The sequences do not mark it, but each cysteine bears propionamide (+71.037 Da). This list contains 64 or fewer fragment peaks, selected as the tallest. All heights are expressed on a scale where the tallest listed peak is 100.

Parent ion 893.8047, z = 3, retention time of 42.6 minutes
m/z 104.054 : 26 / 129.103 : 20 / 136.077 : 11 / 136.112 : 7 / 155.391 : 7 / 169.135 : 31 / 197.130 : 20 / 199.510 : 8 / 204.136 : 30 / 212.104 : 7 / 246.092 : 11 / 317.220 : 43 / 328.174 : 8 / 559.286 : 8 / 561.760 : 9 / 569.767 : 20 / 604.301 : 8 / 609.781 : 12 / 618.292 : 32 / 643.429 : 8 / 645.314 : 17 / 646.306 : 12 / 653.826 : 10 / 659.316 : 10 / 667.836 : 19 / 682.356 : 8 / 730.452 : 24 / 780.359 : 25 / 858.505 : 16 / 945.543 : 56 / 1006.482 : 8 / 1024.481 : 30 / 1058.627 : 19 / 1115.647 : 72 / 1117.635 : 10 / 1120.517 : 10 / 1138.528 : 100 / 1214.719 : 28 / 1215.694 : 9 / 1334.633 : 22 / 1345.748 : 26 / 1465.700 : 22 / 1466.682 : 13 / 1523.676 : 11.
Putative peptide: ERTTYEIMNPVMVGISQSNLVLGK
Match probability: 0.99
Error: +5.6 ppm
Protein: 2-isopropylmalate synthase (leuA, A0A1M6E579)
Protein positions: 307-330
Precursor neutral mass: 2678.392 Da
Identified fragments: 104.05 -> imm. M, 129.10 -> y1-H2O, 136.08 -> imm. Y, 169.14 -> int. PV-CO, 197.13 -> int. PV, 204.14 -> y2, 212.10 -> int. NP, 246.09 -> int. MN, 317.22 -> y3, 569.77 -> b9++, 609.78 -> b10-NH3++, 618.29 -> b10++, 659.32 -> b11-NH3++, 667.84 -> b11++, 730.45 -> y7, 780.36 -> b6, 858.51 -> y8, 945.54 -> y9, 1006.48 -> b8-H2O, 1024.48 -> b8, 1058.63 -> y10, 1115.65 -> y11, 1120.52 -> b9-H2O, 1138.53 -> b9, 1214.72 -> y12, 1334.63 -> b11, 1345.75 -> y13, 1465.70 -> b12

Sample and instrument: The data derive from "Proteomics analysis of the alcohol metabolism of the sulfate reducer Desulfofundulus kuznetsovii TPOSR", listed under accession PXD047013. Species of origin: Desulfofundulus sp. TPOSR. The sample: strain: TPOSR (DSM 110707); genome: GCF_011393055.1; material: cells; treatment: lactate (20 mM) as electron donor; time: mid-exponential phase. Enzymatic digestion was performed using trypsin. Run on Orbitrap Exploris 480, fragmented with HCD.